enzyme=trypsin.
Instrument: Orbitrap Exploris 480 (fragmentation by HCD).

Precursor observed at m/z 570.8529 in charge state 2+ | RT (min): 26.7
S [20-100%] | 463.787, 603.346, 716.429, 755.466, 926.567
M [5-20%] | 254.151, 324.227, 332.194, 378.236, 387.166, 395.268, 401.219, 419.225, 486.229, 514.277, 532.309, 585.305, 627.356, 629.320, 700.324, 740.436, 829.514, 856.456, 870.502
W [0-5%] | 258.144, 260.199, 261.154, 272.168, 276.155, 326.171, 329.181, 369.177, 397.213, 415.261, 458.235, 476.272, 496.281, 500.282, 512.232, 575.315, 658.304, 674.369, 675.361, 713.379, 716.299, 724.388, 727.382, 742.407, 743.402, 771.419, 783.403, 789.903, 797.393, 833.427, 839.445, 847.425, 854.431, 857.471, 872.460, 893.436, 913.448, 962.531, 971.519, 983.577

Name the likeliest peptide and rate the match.
  TIPIIAISAGGK [confident]

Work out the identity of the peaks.
261.154 [y3]; 332.194 [y4]; 419.225 [y5]; 532.309 [y6]; 603.346 [y7]; 716.429 [y8]; 829.514 [y9]; 415.261 [y9(2+)]; 926.567 [y10]; 463.787 [y10(2+)]; 401.219 [y5-H2O]; 258.144 [y6-NH3(2+)]; 324.227 [int. IPI]; 329.181 [int. ISAG]; 395.268 [int. PIIA]
Probably co-isolated: DRDVVDTELC[Carbamidomethyl]LKDLETVEK (4+, m/z 570.04): 276.155 [y2]; 476.272 [y4]; 486.229 [b4]; 700.324 [b6]; 833.427 [y7]